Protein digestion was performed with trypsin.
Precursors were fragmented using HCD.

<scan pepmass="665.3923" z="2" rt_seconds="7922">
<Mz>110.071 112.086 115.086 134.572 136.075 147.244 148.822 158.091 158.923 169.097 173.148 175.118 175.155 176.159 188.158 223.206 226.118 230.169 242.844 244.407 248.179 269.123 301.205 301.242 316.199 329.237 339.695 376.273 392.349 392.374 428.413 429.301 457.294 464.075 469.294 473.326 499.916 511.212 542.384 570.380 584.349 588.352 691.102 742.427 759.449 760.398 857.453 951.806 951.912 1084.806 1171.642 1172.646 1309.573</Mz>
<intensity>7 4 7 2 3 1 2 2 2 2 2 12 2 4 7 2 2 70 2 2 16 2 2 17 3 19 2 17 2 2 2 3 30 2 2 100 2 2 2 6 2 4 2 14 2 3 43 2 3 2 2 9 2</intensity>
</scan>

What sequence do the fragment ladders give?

The precursor m/z of 665.3923 at charge 2+ translates to a neutral mass of 1328.770 Da.

From a start of water plus a proton (19.018), the y ions read from the C-terminal end:
y1 376.273: +357.255 = K(+229.16)
y2 473.326: +97.053 = P
y3 588.352: +115.026 = D
y5 760.398: +172.046 = a gap that may be D + G (this step gives no order)
From the final y ion to the full peptide (MH+): 569.38 = a stretch that the mass alone does not identify

b series, reading in from the N-terminus, initial value a proton (1.007):
b1 329.237: +328.230 = V with the terminal +229.16
b2 457.294: +128.057 = Q
b3 570.380: +113.086 = L/I
b5 742.427: +172.047 = a gap that may be D + G (this step gives no order)
b6 857.453: +115.026 = D
From the end of the b ladder to the whole peptide (MH+, less water): 454.31 = a gap that may be K(+229.16) + P (this step gives no order)

From these steps alone: [+229.1629]-VQL[gap 172.047]DPK[+229.1629]. L is written for L/I.

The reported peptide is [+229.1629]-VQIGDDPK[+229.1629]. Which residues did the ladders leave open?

GD weighs 172.048, for the gap of 172.047.
Whole peptide: calculated 1328.771 Da, measured 1328.770.

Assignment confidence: 99%
Matched peaks:
m/z 473.326: y2
m/z 230.169: cleaved tag
m/z 857.453: b6
m/z 457.294: b2
m/z 329.237: b1
m/z 376.273: y1
m/z 301.242: a1
m/z 742.427: b5
m/z 570.380: b3
m/z 588.352: y3
m/z 760.398: y5
m/z 429.301: a2
m/z 542.384: a3